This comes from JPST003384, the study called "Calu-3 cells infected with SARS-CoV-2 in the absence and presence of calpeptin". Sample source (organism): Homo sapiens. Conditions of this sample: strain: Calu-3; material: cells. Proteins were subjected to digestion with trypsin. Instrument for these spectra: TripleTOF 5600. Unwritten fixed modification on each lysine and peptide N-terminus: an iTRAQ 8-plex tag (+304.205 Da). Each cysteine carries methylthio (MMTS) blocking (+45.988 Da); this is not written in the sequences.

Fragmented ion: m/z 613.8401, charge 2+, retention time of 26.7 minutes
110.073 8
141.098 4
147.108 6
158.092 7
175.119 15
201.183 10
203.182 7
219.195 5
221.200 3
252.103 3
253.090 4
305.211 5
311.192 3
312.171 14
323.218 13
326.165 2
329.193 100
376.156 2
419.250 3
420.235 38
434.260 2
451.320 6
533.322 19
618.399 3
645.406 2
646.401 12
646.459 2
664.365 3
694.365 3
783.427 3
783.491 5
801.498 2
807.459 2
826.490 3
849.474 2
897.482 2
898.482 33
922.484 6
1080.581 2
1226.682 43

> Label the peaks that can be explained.
y1 +R = 175.119 | y3 +PG = 329.193 | y6 +IHD = 694.365 | y7 +I = 807.459 | b1 +D = 420.235 | b2 +I = 533.322 | b3 +I = 646.401 | b5 +HD = 898.482 | y1-17 = 158.092 | y3-17 = 312.171 | p = 1226.682 | internal HD = 253.090 | imm. H = 110.073 | tag ion = 305.211

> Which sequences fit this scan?
DIIHDPGR [0.95]